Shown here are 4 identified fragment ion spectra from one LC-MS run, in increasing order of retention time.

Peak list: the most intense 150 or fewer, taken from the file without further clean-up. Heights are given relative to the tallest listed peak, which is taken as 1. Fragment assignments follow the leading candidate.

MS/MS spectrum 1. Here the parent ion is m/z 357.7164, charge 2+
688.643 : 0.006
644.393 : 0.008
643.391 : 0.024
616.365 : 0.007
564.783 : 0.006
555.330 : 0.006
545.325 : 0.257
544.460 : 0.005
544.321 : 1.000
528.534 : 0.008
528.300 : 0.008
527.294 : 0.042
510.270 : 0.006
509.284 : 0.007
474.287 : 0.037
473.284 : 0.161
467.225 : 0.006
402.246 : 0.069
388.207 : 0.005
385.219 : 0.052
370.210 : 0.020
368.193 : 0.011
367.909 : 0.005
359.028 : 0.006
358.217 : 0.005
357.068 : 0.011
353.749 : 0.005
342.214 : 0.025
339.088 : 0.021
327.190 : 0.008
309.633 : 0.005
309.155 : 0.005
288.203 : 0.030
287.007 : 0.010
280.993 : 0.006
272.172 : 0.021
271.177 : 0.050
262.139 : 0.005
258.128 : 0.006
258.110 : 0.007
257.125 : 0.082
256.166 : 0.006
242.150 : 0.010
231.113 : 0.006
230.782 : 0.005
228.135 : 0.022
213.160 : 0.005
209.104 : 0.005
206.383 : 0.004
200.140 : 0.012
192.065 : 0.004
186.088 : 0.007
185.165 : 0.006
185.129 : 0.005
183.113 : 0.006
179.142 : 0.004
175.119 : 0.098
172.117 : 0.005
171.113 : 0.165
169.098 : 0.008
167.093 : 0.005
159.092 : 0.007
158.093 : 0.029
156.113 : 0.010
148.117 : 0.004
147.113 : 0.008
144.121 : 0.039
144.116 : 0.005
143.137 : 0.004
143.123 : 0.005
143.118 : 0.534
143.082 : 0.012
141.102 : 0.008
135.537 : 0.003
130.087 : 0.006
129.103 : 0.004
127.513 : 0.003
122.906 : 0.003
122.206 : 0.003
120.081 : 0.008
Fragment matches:
| m/z | ion |
|---|---|
| 143.082 | internal AA |
| 143.118 | a2 |
| 158.093 | y1-NH3 |
| 171.113 | b2 |
| 172.117 | b2 M+1 |
| 175.119 | y1 |
| 186.088 | internal AN |
| 200.140 | internal NI-CO |
| 228.135 | internal NI |
| 242.150 | b3 |
| 257.125 | internal AAN |
| 258.128 | internal AAN M+1 |
| 271.177 | y2-NH3 |
| 288.203 | y2 |
| 370.210 | internal AANI |
| 385.219 | y3-NH3 |
| 402.246 | y3 |
| 473.284 | y4 |
| 474.287 | y4 M+1 |
| 527.294 | y5-NH3 |
| 528.300 | y5-NH3 M+1 |
| 544.321 | y5 |
| 545.325 | y5 M+1 |
| 643.391 | y6 |
| 644.393 | y6 M+1 |
Match: AVAANIR (confidence 99%)
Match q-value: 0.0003

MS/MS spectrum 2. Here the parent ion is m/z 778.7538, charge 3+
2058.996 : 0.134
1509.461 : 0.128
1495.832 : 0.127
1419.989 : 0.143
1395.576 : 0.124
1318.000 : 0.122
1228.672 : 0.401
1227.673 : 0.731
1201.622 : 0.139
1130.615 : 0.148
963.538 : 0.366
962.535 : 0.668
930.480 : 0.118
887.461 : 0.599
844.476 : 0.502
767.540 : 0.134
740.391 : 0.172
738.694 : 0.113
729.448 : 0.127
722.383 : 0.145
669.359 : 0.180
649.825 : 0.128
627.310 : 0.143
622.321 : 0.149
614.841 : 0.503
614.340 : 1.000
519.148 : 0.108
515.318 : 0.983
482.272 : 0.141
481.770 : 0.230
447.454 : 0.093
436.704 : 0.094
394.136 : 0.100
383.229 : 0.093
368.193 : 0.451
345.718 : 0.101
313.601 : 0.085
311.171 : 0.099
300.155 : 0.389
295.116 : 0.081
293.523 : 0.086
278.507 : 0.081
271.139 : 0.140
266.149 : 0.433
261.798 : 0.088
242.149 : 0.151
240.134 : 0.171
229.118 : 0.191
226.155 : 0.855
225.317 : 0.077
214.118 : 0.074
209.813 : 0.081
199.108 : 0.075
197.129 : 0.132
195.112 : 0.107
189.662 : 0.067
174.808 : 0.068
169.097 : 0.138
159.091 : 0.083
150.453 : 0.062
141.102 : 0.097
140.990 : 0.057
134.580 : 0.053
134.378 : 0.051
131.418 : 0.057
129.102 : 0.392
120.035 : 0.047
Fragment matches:
| m/z | ion |
|---|---|
| 226.155 | y2-H2O |
| 229.118 | b2 |
| 240.134 | internal AAP |
| 242.149 | internal AVA |
| 266.149 | internal PPA |
| 271.139 | internal AAQ |
| 300.155 | b3 |
| 311.171 | internal AAPA |
| 368.193 | internal PAAQ |
| 481.770 | y10++ |
| 482.272 | y10++ M+1 |
| 614.340 | y13++ |
| 614.841 | y13++ M+1 |
| 669.359 | b8 |
| 722.383 | b9-H2O |
| 740.391 | b9 |
| 962.535 | y10 |
| 963.538 | y10 M+1 |
| 1130.615 | y12 |
| 1227.673 | y13 |
| 1228.672 | y13 M+1 |
Match: LDAVAAGAAPAAQPPAPPAPTSAPKP (confidence 90%)
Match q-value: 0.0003

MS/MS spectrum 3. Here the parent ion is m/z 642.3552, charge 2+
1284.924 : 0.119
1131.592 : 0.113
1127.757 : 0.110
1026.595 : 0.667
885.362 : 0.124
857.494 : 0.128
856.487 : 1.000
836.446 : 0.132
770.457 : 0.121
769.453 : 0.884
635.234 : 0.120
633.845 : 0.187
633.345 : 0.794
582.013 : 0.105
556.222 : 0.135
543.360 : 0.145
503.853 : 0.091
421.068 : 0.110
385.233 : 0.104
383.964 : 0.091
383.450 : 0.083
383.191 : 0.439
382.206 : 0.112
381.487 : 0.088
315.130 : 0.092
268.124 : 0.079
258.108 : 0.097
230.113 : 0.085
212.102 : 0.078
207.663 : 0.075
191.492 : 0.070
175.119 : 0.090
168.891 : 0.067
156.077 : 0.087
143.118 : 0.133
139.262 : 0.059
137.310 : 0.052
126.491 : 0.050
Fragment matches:
| m/z | ion |
|---|---|
| 175.119 | y1 |
| 230.113 | a2 |
| 258.108 | b2 |
| 315.130 | b3 |
| 385.233 | y7++ |
| 543.360 | y5 |
| 633.345 | p-H2O++ |
| 633.845 | p-H2O++ M+1 |
| 769.453 | y7 |
| 770.457 | y7 M+1 |
| 856.487 | y8 |
| 857.494 | y8 M+1 |
| 1026.595 | y10 |
Match: QEGISPEALIAR (confidence 90%)
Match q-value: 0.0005

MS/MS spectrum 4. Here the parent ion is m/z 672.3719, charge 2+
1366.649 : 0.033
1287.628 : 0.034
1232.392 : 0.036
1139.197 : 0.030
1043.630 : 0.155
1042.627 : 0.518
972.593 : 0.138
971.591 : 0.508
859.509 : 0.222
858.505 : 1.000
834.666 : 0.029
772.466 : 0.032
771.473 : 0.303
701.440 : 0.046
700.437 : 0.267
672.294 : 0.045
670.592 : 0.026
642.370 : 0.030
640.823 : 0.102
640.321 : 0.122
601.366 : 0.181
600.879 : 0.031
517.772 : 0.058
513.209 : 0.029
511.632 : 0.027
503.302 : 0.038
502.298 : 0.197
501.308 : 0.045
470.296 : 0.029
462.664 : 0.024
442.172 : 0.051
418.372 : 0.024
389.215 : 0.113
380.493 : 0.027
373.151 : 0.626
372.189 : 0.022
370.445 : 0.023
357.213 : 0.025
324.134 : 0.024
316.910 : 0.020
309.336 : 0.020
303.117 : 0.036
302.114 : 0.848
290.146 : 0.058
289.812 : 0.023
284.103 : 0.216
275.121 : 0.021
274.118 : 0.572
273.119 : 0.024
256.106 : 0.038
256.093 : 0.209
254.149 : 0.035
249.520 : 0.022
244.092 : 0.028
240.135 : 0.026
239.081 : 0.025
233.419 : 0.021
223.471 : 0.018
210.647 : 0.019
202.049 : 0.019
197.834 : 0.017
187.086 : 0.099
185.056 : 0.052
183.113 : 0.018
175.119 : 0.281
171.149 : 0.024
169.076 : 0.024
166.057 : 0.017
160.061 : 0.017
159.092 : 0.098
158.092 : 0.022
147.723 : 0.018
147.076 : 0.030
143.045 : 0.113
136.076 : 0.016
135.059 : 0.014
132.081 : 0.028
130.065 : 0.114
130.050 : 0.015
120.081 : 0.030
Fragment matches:
| m/z | ion |
|---|---|
| 158.092 | y1-NH3 |
| 159.092 | imm. W |
| 175.119 | y1 |
| 273.119 | y2-NH3 |
| 274.118 | a2 |
| 275.121 | a2 M+1 |
| 284.103 | b2-H2O |
| 290.146 | y2 |
| 302.114 | b2 |
| 303.117 | b2 M+1 |
| 357.213 | internal SAVV |
| 372.189 | y3-NH3 |
| 373.151 | b3 |
| 389.215 | y3 |
| 502.298 | y4 |
| 503.302 | y4 M+1 |
| 601.366 | y5 |
| 700.437 | y6 |
| 701.440 | y6 M+1 |
| 771.473 | y7 |
| 858.505 | y8 |
| 859.509 | y8 M+1 |
| 971.591 | y9 |
| 972.593 | y9 M+1 |
| 1042.627 | y10 |
| 1043.630 | y10 M+1 |
Match: DWALSAVVLVDR (confidence 99%)
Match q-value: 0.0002

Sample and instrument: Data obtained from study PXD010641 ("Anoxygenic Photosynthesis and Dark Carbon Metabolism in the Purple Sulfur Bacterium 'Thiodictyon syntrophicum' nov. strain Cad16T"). Derived from Candidatus Thiodictyon syntrophicum str. Cad16. Sample details: strain: Cad16T; genome: GCA_002813775.1; material: cells from in situ dialysis bag culture; medium: autotrophic Pfennig's medium II; setting: Lake Cadagno chemocline, in situ. Digestion: trypsin. Instrument: Q Exactive (fragmentation by HCD).